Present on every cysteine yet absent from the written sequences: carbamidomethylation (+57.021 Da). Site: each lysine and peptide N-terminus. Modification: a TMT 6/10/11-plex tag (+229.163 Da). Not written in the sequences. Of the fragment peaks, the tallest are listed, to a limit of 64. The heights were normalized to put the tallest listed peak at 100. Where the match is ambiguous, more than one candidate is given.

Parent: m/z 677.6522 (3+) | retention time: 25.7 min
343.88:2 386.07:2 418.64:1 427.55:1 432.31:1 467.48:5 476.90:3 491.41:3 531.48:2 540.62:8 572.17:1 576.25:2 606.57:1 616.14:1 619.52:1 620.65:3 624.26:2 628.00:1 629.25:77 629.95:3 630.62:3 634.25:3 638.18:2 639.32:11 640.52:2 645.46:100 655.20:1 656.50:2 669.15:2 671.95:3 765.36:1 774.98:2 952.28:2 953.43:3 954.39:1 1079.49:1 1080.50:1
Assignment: RPS[+79.9663]DSVQPAQHSPCR
Certainty: very likely, 85%
Also possible: RPSDS[+79.9663]VQPAQHSPCR [long shot, 10%]
The peaks do not settle the modification site.
Molecular formula: C77[13C]4H133N27[15N]O29PS
Explained intensity: 49%
Cleavages seen: 2 of 14
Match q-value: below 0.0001
Protein: Rhotekin (Rtkn, Q8C6B2)
Position in protein: 104-118
Order not fixed by the main ion series: R1-D4, S5-Q7, P8-R15
Peak labels (top candidate): 476.90 -> y(8)(2+); 491.41 -> b(7)-H3PO4(2+); 540.62 -> y(9)(2+) or b(7)(2+); 634.25 -> y(11)(2+); 639.32 -> b(10)-H3PO4(2+); 645.46 -> precursor-H3PO4(3+)

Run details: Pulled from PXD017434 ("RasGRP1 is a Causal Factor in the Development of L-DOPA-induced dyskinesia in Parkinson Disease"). Sample species: Mus musculus. Recorded for this sample: material: striatum; treatment: L-DOPA; extract: phosphopeptide enrichment (Fe-NTA). Enzyme: trypsin. Spectra were acquired by CID fragmentation; the instrument was Orbitrap Fusion. Fragment masses are of low resolution, good to about 0.5 m/z.